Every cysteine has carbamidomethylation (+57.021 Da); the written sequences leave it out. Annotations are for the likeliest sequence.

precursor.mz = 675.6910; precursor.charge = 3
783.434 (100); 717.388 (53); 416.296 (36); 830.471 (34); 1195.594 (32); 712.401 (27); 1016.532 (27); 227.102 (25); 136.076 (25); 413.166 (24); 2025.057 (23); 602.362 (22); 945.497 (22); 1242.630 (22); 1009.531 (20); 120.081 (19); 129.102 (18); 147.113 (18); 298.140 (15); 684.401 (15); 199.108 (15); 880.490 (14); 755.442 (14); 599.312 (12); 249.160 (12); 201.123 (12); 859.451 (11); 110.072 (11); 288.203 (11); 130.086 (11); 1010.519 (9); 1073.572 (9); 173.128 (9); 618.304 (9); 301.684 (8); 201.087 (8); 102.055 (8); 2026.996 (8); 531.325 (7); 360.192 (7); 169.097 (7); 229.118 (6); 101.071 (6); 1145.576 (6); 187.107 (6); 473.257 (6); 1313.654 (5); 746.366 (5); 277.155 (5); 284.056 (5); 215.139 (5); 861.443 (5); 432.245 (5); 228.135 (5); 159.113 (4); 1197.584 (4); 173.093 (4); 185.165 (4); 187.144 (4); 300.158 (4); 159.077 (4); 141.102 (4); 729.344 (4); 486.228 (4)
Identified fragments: 147.113 is y1 +K, 416.296 is y3 +LR, 531.325 is y4 +D, 602.362 is y5 +A, 301.684 is y5^2+, 717.388 is y6 +D, 830.471 is y7 +L, 945.497 is y8 +D, 473.257 is y8^2+, 1016.532 is y9 +A, 1145.576 is y10 +E, 1242.630 is y11 +P, 1313.654 is y12 +A, 201.087 is b2 +AE, 486.228 is b4 +ER, 599.312 is b5 +L, 300.158 is b5^2+, 712.401 is b6 +I, 783.434 is b7 +A, 880.490 is b8 +P, 1009.531 is b9 +E, 1195.594 is b11 +AD, 129.102 is y1-H2O, 130.086 is y1-NH3, 173.093 is a2, 684.401 is a6, 755.442 is a7, 2025.057 is prec, 141.102 is AP-CO internal, 169.097 is AP internal, 199.108 is PE-CO internal, 201.123 is DL-CO internal, 227.102 is PE internal, 229.118 is DL internal, 298.140 is APE internal, 413.166 is PEAD internal, 102.055 is E immonium
Top candidate: AEERLIAPEADLDADLRK
Certainty: 0.99
Monoisotopic mass: 2024.0538 Da | Share of listed intensity explained: 76% | Species: Danio rerio | Observed mass: 2024.051 Da

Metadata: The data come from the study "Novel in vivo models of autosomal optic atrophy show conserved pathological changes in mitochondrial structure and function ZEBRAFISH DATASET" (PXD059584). The biological material was derived from Danio rerio. Experimental condition: material: larval heads. Digested with trypsin. Source instrument: Q Exactive. Multiply charged fragments may be listed at their singly charged m/z, since the data were charge-deconvoluted.